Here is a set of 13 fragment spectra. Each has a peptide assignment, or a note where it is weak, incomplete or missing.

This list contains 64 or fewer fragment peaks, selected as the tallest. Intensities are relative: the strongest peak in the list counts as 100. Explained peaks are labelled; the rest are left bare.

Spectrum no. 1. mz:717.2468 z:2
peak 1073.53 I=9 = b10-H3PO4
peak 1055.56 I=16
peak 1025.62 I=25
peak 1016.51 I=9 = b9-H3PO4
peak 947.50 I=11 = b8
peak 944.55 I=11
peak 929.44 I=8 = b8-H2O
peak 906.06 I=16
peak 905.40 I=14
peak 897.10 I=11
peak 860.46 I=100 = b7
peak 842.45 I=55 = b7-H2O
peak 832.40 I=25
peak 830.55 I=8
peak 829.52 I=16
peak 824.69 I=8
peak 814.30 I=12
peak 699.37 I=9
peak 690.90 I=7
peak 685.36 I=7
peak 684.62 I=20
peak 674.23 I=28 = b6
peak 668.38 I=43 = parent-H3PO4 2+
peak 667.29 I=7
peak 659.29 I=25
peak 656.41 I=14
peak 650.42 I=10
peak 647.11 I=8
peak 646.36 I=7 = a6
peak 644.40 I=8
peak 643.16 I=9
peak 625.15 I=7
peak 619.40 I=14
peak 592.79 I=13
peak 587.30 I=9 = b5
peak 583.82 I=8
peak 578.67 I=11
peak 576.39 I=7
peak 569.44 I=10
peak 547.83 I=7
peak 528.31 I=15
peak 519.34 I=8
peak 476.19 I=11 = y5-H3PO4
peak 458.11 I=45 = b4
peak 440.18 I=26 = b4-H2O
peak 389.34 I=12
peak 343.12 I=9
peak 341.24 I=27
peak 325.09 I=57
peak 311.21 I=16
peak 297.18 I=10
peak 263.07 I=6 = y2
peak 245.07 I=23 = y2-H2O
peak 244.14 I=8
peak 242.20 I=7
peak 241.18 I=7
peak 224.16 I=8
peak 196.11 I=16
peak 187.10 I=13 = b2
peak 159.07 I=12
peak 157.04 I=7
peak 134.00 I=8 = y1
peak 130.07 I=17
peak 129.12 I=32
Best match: EGDRESWSS(ph)GED (prob. 90%) / EGDRESWS(ph)SGED (prob. 10%)
The site of the modification is ambiguous.

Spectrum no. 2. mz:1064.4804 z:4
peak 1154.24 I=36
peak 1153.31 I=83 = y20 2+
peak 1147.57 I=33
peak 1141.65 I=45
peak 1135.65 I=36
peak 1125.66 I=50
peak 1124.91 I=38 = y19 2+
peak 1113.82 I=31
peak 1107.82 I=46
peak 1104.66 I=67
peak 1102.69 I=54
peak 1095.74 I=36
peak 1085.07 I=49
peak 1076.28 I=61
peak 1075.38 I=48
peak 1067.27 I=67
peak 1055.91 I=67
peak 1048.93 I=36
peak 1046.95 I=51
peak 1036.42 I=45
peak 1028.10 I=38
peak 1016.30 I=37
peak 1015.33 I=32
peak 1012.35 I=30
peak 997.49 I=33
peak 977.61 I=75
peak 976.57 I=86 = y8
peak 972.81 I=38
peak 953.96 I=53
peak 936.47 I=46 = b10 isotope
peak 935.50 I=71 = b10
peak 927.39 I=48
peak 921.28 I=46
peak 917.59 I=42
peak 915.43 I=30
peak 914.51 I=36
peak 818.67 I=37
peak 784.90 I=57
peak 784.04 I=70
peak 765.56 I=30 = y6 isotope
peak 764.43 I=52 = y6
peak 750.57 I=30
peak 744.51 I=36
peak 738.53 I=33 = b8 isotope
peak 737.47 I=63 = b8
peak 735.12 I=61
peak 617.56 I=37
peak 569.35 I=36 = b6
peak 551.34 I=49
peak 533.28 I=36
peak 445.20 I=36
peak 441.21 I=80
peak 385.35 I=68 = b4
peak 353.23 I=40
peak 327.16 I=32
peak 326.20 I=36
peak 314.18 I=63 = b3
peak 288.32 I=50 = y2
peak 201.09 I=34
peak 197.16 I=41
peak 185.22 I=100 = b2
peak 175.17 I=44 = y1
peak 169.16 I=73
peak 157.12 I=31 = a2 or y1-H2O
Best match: LAEAPSPAPTPS(ph)PTPVEDLGPQTSTS(ph)PGRLS(ph)PDFAEELR (prob. 25%) / LAEAPSPAPTPSPT(ph)PVEDLGPQTSTS(ph)PGRLS(ph)PDFAEELR (prob. 15%) / LAEAPS(ph)PAPTPSPTPVEDLGPQTSTS(ph)PGRLS(ph)PDFAEELR (prob. 15%) / LAEAPSPAPT(ph)PSPTPVEDLGPQTSTS(ph)PGRLS(ph)PDFAEELR (prob. 15%)
The site of the modification is ambiguous.

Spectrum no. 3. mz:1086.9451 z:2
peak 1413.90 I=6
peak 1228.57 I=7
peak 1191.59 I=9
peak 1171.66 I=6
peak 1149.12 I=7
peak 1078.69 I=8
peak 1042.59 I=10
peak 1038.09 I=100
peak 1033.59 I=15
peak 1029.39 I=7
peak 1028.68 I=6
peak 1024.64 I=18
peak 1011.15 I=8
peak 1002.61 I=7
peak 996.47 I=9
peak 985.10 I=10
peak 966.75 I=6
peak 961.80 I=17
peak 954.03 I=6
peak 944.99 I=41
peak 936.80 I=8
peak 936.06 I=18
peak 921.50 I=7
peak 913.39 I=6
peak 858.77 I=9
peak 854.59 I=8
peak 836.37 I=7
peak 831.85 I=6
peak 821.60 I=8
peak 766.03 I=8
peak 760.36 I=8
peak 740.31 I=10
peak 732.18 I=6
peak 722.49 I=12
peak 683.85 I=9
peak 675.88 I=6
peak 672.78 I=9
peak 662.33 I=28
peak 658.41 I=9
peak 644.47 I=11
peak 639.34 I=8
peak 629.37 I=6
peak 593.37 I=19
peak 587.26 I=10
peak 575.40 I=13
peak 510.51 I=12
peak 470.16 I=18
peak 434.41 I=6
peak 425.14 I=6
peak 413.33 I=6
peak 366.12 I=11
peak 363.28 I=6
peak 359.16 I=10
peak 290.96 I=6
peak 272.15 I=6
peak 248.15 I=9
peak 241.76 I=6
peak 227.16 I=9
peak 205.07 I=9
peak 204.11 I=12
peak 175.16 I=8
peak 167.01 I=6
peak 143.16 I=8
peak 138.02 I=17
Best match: no peptide assigned

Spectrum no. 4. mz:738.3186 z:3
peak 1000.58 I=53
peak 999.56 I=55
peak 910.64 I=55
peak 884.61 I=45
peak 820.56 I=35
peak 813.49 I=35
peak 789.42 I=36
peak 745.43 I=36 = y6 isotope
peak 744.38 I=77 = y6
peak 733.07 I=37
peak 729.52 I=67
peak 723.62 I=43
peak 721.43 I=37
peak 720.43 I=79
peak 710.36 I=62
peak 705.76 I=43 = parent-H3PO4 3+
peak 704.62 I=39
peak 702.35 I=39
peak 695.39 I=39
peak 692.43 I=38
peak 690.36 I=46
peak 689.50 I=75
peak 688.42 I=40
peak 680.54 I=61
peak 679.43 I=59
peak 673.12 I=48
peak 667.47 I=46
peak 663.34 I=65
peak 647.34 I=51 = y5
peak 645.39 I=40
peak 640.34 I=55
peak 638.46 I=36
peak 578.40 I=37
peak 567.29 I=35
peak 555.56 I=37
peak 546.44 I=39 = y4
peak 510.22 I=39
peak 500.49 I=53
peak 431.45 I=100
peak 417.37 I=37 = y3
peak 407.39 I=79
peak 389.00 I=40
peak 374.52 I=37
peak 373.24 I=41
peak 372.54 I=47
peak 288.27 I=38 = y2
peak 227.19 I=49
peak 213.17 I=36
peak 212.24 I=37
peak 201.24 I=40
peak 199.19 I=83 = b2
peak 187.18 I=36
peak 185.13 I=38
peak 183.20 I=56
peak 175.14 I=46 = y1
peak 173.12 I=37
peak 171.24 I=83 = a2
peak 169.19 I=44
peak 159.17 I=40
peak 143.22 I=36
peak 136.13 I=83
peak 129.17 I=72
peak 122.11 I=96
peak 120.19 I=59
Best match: TPPSNLS(ph)PIEDAS(ph)PTEELR (prob. 55%) / TPPS(ph)NLSPIEDAS(ph)PTEELR (prob. 25%) / T(ph)PPSNLSPIEDAS(ph)PTEELR (prob. 15%)
The site of the modification is ambiguous.

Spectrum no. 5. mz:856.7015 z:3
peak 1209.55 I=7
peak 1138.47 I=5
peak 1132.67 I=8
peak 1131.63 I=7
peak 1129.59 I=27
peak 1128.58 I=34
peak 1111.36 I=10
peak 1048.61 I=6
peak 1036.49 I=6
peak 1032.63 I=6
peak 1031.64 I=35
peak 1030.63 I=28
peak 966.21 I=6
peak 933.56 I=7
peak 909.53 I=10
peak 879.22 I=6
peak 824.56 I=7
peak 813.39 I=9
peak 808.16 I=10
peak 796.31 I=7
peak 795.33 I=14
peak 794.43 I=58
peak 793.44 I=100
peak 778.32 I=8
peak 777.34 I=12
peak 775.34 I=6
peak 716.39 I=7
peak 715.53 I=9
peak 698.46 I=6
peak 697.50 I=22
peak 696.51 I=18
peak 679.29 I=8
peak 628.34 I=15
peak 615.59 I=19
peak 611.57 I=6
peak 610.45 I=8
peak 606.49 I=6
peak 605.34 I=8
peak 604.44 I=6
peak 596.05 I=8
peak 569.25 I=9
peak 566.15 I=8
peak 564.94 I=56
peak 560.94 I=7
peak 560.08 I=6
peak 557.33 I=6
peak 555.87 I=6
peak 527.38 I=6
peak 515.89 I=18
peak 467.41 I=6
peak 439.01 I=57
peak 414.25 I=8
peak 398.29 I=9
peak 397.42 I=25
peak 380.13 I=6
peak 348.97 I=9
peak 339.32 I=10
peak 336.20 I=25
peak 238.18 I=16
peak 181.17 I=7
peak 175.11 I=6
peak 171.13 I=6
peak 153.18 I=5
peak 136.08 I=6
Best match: unassigned

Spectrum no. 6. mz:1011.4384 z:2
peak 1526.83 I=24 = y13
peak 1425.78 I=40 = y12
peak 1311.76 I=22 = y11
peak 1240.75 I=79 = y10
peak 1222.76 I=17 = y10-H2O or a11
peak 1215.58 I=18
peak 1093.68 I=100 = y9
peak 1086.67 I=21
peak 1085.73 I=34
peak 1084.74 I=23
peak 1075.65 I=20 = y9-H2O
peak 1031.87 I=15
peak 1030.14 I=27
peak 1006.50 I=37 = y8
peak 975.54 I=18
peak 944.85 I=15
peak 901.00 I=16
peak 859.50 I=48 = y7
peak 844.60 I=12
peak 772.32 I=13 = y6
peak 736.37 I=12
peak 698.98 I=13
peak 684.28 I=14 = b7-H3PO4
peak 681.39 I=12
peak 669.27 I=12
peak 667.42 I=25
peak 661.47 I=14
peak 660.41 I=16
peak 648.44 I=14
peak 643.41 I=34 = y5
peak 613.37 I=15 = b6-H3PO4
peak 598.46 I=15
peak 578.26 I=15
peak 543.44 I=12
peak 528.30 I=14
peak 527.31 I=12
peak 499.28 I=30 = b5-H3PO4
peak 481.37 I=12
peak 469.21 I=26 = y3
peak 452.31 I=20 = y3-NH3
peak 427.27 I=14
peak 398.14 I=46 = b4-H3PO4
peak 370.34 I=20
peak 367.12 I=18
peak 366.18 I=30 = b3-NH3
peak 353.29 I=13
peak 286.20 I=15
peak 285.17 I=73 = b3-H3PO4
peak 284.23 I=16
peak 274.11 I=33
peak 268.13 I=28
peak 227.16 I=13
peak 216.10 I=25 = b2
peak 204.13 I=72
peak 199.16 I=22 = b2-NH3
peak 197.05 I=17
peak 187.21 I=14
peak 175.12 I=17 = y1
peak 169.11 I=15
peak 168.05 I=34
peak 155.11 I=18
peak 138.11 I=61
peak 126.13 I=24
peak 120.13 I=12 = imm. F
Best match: SQS(ph)LTNAFSFSESSFFR (prob. 75%) / S(ph)QSLTNAFSFSESSFFR (prob. 15%) / SQSLT(ph)NAFSFSESSFFR (prob. 10%)
The site of the modification is ambiguous.

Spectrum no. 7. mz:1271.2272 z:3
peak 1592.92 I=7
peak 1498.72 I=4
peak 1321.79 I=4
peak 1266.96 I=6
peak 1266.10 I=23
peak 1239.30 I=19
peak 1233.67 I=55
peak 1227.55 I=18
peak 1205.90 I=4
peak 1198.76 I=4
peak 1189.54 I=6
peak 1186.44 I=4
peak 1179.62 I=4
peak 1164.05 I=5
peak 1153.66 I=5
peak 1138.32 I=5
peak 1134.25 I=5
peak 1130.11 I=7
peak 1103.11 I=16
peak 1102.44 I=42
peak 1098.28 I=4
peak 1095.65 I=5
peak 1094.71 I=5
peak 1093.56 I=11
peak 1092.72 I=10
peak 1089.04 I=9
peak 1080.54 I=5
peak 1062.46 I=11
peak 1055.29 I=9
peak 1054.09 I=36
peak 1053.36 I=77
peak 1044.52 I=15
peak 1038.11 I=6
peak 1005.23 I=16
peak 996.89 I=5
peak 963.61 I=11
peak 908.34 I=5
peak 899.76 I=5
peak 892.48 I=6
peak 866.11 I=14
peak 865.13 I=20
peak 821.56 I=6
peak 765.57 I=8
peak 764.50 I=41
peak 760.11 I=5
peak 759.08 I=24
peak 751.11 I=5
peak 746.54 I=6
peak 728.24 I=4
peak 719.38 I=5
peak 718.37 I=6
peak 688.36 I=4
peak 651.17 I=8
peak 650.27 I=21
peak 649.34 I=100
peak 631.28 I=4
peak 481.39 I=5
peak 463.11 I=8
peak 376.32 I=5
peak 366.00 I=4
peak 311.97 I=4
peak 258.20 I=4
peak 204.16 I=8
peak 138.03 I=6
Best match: unknown

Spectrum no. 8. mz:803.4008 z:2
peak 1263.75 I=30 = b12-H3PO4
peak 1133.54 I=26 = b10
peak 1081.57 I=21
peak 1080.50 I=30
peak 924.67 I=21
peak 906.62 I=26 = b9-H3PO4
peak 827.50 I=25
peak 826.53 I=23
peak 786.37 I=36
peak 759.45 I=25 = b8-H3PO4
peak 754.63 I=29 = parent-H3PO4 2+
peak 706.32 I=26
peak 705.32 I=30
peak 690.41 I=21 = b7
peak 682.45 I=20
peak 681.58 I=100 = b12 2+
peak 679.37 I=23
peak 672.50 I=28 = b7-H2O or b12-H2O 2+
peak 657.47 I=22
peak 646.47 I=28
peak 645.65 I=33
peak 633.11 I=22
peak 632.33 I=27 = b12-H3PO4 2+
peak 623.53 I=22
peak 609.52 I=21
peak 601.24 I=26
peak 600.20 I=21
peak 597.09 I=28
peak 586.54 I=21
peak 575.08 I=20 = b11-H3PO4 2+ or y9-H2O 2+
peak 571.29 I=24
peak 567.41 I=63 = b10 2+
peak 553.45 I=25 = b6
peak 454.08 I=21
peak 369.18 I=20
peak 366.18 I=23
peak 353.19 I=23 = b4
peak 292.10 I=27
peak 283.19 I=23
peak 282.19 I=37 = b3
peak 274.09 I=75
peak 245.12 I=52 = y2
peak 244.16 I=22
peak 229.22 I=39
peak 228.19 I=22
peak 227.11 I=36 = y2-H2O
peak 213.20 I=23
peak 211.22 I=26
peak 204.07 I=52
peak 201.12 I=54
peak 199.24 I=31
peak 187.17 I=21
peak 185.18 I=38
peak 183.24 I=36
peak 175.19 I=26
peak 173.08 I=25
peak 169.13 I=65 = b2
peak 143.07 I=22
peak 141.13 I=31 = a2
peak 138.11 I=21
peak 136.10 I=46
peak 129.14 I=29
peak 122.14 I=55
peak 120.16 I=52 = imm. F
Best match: APIASIHS(ph)FELDLL (prob. 75%) / APIAS(ph)IHSFELDLL (prob. 20%)
The site of the modification is ambiguous.

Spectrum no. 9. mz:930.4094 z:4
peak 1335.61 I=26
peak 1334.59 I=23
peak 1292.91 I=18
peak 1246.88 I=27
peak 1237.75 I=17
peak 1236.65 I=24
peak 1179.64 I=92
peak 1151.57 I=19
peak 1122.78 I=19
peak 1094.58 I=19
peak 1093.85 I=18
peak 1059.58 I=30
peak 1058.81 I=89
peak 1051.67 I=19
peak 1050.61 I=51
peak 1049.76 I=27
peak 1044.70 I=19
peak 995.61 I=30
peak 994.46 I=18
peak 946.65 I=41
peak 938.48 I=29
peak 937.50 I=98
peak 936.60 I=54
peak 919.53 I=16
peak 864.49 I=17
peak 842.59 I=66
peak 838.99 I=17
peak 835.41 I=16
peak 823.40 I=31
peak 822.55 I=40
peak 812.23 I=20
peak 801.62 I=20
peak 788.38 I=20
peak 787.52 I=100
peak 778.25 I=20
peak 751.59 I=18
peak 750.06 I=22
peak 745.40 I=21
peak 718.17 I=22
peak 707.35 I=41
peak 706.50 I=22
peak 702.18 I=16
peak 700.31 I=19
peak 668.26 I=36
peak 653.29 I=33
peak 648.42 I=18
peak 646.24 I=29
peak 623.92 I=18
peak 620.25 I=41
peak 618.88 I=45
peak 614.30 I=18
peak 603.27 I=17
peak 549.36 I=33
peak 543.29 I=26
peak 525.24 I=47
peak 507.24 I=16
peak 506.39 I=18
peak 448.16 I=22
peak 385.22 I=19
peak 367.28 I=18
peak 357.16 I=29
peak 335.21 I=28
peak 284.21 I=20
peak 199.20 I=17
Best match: unidentified

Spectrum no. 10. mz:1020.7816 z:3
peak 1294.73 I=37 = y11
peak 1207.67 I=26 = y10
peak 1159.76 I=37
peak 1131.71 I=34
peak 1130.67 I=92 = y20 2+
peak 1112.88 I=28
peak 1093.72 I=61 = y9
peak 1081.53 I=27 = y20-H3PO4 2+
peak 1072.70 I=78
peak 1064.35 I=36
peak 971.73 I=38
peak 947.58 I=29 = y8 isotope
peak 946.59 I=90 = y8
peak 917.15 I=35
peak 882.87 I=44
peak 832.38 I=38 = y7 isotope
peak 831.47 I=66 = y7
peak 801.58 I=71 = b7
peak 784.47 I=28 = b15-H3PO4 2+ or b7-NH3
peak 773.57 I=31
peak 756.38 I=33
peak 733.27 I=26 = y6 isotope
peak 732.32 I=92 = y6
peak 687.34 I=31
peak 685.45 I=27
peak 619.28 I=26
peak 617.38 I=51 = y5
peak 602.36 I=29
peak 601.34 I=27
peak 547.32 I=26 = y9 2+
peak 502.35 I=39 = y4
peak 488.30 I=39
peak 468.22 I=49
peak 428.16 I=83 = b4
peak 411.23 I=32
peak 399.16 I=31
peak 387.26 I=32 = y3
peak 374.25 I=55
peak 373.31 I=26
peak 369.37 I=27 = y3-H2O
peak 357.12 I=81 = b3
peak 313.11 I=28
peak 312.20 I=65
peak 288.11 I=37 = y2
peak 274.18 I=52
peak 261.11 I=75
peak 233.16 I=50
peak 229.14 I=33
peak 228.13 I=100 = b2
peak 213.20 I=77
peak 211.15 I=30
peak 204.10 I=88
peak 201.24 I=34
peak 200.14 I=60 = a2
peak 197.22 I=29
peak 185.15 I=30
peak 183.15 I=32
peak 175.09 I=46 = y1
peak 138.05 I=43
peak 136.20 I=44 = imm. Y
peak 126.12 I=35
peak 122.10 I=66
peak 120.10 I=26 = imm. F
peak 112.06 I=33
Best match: NLEAPYIPDVSS(ph)PSDTSNFDVDDDVLR (prob. 50%) / NLEAPYIPDVSSPS(ph)DTSNFDVDDDVLR (prob. 15%) / NLEAPYIPDVS(ph)SPSDTSNFDVDDDVLR (prob. 15%) / NLEAPYIPDVSSPSDT(ph)SNFDVDDDVLR (prob. 10%)
The site of the modification is ambiguous.

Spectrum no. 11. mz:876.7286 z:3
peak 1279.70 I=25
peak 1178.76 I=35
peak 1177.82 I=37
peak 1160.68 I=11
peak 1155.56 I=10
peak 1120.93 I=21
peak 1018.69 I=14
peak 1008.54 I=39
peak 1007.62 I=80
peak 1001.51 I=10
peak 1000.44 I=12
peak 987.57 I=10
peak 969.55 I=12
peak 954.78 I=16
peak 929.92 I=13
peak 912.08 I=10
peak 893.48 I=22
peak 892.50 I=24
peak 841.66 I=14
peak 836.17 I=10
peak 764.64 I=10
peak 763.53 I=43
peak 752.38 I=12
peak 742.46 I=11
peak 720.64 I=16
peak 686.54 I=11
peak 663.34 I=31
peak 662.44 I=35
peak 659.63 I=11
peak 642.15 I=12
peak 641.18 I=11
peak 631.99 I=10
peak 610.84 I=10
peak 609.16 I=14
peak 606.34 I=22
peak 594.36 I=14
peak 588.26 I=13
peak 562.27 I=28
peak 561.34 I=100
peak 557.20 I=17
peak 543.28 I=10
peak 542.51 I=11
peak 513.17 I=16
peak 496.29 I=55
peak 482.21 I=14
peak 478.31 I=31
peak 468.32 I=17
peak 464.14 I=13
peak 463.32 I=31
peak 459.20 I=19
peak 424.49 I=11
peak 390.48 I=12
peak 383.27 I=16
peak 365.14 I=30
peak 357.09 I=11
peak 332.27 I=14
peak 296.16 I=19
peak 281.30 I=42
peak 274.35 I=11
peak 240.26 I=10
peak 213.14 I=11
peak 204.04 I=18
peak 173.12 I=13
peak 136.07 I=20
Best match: no reliable match

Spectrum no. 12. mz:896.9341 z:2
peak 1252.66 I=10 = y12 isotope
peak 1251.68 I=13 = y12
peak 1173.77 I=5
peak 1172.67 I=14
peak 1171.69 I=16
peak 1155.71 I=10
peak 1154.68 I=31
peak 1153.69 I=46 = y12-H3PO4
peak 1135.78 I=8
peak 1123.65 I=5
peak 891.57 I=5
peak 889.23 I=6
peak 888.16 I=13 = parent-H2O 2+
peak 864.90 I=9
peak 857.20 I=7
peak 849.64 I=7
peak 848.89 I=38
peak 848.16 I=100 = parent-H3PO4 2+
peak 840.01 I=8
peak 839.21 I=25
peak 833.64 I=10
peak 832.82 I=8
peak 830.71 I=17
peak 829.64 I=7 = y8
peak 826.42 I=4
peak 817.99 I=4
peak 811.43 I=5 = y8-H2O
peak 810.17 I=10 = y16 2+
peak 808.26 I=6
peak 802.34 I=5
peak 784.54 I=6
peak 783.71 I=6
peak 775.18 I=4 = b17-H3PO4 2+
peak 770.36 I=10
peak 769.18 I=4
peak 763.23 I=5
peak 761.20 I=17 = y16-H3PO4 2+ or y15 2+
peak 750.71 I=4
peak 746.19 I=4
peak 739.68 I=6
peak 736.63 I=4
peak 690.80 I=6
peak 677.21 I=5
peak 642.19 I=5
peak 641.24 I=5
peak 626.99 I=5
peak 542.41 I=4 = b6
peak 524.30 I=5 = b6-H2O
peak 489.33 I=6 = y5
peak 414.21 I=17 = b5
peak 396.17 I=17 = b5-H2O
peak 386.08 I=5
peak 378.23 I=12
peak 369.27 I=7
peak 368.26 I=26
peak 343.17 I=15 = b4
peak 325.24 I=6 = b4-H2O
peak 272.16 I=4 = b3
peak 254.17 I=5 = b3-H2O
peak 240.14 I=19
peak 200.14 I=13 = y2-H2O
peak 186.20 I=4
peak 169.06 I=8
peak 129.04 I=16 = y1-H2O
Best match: SSPAAKPGST(ph)PSRPSSAK (prob. 50%) / SSPAAKPGSTPS(ph)RPSSAK (prob. 20%) / SSPAAKPGSTPSRPSS(ph)AK (prob. 10%) / SSPAAKPGS(ph)TPSRPSSAK (prob. 5%)
The site of the modification is ambiguous.

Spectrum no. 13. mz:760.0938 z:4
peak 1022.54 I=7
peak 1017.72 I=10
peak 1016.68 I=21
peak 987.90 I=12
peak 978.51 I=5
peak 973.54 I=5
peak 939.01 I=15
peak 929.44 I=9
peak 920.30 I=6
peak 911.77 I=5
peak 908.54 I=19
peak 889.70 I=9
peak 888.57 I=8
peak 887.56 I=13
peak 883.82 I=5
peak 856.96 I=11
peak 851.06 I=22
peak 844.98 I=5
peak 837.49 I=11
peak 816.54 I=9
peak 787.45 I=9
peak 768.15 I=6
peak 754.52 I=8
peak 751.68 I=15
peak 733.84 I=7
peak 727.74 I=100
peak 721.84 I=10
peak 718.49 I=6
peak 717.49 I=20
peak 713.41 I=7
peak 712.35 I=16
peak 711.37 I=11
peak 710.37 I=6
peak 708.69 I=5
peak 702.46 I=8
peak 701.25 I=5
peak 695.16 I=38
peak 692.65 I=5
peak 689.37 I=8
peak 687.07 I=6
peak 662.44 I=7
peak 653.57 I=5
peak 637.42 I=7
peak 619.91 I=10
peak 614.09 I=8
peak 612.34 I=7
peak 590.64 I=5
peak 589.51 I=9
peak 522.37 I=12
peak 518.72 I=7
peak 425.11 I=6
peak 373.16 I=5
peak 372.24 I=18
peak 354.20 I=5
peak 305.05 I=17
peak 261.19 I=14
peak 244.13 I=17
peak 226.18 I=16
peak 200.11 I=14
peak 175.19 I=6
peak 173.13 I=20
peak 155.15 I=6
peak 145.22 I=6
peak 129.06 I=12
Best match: unknown

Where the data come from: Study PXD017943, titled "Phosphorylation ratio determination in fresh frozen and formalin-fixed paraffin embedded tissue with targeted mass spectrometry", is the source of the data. Sample: Homo sapiens. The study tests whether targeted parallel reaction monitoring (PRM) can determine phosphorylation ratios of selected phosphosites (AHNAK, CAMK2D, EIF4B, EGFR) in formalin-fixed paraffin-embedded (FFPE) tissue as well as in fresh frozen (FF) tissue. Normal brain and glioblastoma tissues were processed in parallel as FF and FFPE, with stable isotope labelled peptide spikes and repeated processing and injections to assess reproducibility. Instrument = Orbitrap Fusion Lumos. The fragment scans are low resolution (about ±0.5 m/z).